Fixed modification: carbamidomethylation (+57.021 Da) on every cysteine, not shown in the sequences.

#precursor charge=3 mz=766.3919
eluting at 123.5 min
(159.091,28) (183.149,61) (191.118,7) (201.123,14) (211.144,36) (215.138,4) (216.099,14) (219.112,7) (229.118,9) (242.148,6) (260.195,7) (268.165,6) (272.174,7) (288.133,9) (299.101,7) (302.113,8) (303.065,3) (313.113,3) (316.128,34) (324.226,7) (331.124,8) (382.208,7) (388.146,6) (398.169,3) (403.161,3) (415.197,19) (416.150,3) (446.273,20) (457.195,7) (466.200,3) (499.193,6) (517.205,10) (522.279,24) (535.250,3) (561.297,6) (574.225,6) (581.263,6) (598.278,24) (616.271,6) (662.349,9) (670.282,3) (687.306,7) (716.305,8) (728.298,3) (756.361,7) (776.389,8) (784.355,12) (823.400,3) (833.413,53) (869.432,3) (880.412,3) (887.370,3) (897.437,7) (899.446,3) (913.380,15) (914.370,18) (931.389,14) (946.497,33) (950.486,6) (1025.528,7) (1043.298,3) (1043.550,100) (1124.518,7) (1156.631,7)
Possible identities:
1) WEVWDNTPLLPLGNTDWLK (0.99)
Theoretical neutral mass: 2296.1528 Da
Mass error: +0.5 ppm
Bond coverage: 13 of 18
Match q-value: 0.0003
Precursor neutral mass: 2296.154 Da
Order not shown by the fragments: W1-E2, W4-D5, N6-T7, P8-L9, L18-K19
Fragment ions:
* 159.091 = imm. W
* 183.149 = int. PL-CO
* 201.123 = int. EV-CO
* 211.144 = int. PL
* 216.099 = int. NT
* 229.118 = int. EV
* 260.195 = y2
* 268.165 = int. PLG
* 288.133 = a2
* 302.113 = int. WD
* 313.113 = int. DNT-H2O
* 316.128 = b2
* 324.226 = int. PLL
* 331.124 = int. DNT
* 382.208 = int. PLGN
* 388.146 = int. GNTD
* 403.161 = int. TDW
* 415.197 = b3
* 446.273 = y3
* 517.205 = int. WDNT
* 522.279 = y9++
* 561.297 = y4
* 598.278 = int. PLGNTD
* 662.349 = y5
* 716.305 = b5
* 776.389 = y6
* 833.413 = y7
* 913.380 = b7-H2O
* 914.370 = b7-NH3
* 931.389 = b7
* 946.497 = y8
* 1025.528 = y9-H2O
* 1043.550 = y9
* 1156.631 = y10

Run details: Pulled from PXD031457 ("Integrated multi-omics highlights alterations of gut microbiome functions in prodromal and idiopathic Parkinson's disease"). Fecal proteins reduced (DTT), alkylated (iodoacetamide), SP3 bead clean-up, trypsin digestion, two peptide elution fractions; nanoLC on Acclaim PepMap C18 coupled via TriVersa NanoMate to Q Exactive HF, full MS 350-1550 m/z at 120,000 resolution, label-free. Experimental condition: organism: human gut metagenome; material: feces. Digested with trypsin. The experiment used Q Exactive HF as its mass spectrometer.